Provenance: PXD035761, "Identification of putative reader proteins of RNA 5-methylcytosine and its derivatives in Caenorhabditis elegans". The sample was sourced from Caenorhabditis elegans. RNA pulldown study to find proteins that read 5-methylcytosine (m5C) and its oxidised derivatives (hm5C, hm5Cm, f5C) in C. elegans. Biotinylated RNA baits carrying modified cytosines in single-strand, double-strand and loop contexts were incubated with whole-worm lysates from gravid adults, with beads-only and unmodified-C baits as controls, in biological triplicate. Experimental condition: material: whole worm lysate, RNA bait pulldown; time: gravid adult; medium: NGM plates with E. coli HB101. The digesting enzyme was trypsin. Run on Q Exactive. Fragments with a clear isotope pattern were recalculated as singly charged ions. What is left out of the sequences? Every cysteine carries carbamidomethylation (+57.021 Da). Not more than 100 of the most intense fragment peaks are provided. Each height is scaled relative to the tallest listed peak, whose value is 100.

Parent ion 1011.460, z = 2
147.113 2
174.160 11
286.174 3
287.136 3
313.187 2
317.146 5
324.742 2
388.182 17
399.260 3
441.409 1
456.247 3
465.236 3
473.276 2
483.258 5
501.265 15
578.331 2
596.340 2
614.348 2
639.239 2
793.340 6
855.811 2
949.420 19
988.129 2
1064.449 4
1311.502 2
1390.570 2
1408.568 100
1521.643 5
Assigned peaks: y1 (147.113) | int. SQA (287.136) | int. QAL (313.187) | b3 (317.146) | b4 (388.182) | b5-H2O (483.258) | b5 (501.265) | b6-H2O (596.340) | b6 (614.348) | y6 (793.340) | y8 (949.420) | y9 (1064.449) | y11 (1311.502) | y12-H2O (1390.570) | y12 (1408.568) | y13 (1521.643)
Proposed sequence: TSQALLPSCN(deam)GVWSDEEK (prob. 0.99)
Modifications: deamidation on N10; Theoretical neutral mass: 2020.9048 Da; Bond coverage: 9 of 17; From protein: Cytosolic carboxypeptidase 1 (ccpp-1, O76373); Protein's organism: Caenorhabditis elegans